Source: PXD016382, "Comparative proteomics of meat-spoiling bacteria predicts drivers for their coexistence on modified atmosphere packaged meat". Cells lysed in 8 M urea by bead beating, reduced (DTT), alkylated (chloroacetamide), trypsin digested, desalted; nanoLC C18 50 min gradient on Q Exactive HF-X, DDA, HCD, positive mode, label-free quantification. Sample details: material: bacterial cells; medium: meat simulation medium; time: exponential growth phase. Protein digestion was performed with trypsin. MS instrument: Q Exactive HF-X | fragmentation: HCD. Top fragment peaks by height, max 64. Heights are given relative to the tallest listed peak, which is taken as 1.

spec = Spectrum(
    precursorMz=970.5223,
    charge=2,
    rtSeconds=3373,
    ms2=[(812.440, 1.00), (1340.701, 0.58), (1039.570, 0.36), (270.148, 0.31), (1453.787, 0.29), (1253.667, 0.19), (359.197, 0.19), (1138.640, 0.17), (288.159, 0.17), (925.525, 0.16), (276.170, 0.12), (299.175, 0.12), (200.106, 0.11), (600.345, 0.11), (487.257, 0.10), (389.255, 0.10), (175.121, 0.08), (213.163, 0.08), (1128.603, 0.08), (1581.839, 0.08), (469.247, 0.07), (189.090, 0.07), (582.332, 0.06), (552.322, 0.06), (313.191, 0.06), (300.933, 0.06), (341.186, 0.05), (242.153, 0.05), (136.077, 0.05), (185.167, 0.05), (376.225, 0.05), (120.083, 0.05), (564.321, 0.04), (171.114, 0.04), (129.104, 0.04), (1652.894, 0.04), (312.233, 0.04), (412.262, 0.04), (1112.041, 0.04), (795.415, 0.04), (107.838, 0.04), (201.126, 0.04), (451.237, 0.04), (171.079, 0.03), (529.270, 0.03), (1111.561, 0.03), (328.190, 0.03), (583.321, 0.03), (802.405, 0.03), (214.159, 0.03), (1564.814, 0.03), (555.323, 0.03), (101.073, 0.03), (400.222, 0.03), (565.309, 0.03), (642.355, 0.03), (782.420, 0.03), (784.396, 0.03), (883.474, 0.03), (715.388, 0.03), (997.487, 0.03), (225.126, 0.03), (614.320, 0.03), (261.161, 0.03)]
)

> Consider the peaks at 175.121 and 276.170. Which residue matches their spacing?
A gap of 101.049 fits threonine (T), residue mass 101.048.

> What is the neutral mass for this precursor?
1939.030 Da, which is the difference m/z − 1.00728 multiplied by 2.

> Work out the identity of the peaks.
812.440 (y6), 1340.701 (y11), 1039.570 (y8), 270.148 (b3-H2O), 1453.787 (y12), 1253.667 (y10), 359.197 (b4), 1138.640 (y9), 288.159 (b3), 925.525 (y7), 276.170 (y2), 299.175 (VAQ internal), 200.106 (AQ internal), 600.345 (b6), 487.257 (b5), 389.255 (y3), 175.121 (y1), 1128.603 (b11), 1581.839 (y13), 469.247 (b5-H2O), 189.090 (b2), 582.332 (b6-H2O), 552.322 (y4), 313.191 (AQL internal), 341.186 (b4-H2O), 242.153 (QL internal), 136.077 (immonium Y), 171.114 (VA internal), 1652.894 (y14), 412.262 (VAQL internal), 795.415 (y6-NH3), 201.126 (TV internal), 171.079 (b2-H2O), 583.321 (b6-NH3), 802.405 (b8), 214.159 (QL-CO internal), 1564.814 (y13-NH3), 101.073 (immonium Q), 400.222 (TVAQ internal), 782.420 (y13-H2O^2+), 784.396 (b8-H2O), 715.388 (y5)

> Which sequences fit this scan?
STVAQLSDVNIPYYITR (0.99)